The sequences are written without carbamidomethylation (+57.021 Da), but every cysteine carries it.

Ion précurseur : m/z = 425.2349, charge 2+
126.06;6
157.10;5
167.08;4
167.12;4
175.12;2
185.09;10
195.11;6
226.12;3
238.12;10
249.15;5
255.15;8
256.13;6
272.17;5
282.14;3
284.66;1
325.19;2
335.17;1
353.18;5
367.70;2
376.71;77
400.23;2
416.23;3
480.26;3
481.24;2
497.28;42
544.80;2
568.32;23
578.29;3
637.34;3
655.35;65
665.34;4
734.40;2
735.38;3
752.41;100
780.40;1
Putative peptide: PPSAPQPR
Match confidence: almost certain
Not ruled out: none in contention
PTMs: none; Calculated monoisotopic mass: 848.4505 Da; Mass error: +5.6 ppm; Backbone bonds with an ion: 7 of 7; From protein: Ethanolamine kinase 2 (ETNK2, Q9NVF9); Protein's organism: Homo sapiens; Observed mass: 848.455 Da; Order not fixed by the main ion series: none
Fragment annotation:
126.06;6 = ?
157.10;5 = PS-CO internal
167.08;4 = PS-H2O internal
167.12;4 = a(2)
175.12;2 = y(1)
185.09;10 = PS internal
195.11;6 = b(2)
226.12;3 = PQ internal
238.12;10 = PSA-H2O internal
249.15;5 = y(4)^2
255.15;8 = y(2)-NH3
256.13;6 = PSA internal
272.17;5 = y(2)
282.14;3 = b(3)
284.66;1 = y(5)^2
325.19;2 = a(4)
335.17;1 = b(4)-H2O
353.18;5 = b(4)
367.70;2 = y(7)-H2O^2
376.71;77 = y(7)^2
400.23;2 = y(3)
416.23;3 = precursor-H2O^2
480.26;3 = y(4)-NH3
481.24;2 = PSAPQ internal
497.28;42 = y(4)
544.80;2 = ?
568.32;23 = y(5)
578.29;3 = b(6)
637.34;3 = y(6)-H2O
655.35;65 = y(6)
665.34;4 = ?
734.40;2 = y(7)-H2O
735.38;3 = y(7)-NH3
752.41;100 = y(7)
780.40;1 = ?

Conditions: The material is from Homo sapiens. MS/MS fragmentation: HCD.